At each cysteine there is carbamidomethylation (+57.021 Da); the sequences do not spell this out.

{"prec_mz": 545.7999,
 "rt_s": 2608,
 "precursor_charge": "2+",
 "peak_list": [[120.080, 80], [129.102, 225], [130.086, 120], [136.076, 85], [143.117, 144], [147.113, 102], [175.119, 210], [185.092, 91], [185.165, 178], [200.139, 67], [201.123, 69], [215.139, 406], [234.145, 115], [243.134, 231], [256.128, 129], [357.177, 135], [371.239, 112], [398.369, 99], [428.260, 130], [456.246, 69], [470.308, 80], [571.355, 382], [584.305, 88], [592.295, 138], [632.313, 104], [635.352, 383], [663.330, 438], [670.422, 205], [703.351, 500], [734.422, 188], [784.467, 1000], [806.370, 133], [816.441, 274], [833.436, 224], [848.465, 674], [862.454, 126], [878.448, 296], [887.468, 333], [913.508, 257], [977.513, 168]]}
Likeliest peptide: LENVTM(+15.99)VLR, probability 0.99
Modified residues: oxidation on M6 | Calculated monoisotopic mass: 1089.5852 Da | Error: +0.0 ppm | Matched intensity: 50% | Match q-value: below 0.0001 | Measured neutral mass: 1089.585 Da | Stretches of unproven order: T5-L8
Marked peaks: y1 at 175.119 | a2 at 215.139 | b2 at 243.134 | b3 at 357.177 | b4 at 456.246 | y4-CH4SO at 470.308 | y5-CH4SO at 571.355 | y5 at 635.352 | y6-CH4SO at 670.422 | y6 at 734.422 | y7-CH4SO at 784.467 | y7 at 848.465 | y8-CH4SO at 913.508 | y8 at 977.513
Further peaks fit a co-eluting peptide: QADIGVAM(+15.99)GIAGSDVSK (3+), giving y1 at 147.113 | y2 at 234.145 | b6 at 584.305 | y6 at 592.295 | y7 at 663.330 | y9 at 833.436

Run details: Sample origin: Schistosoma mansoni. Conditions of this sample: material: esophageal fragment of adult worm; time: adult, 45 days after mouse infection. The proteins were cleaved with trypsin. Tandem mass spectra were obtained on Q Exactive HF.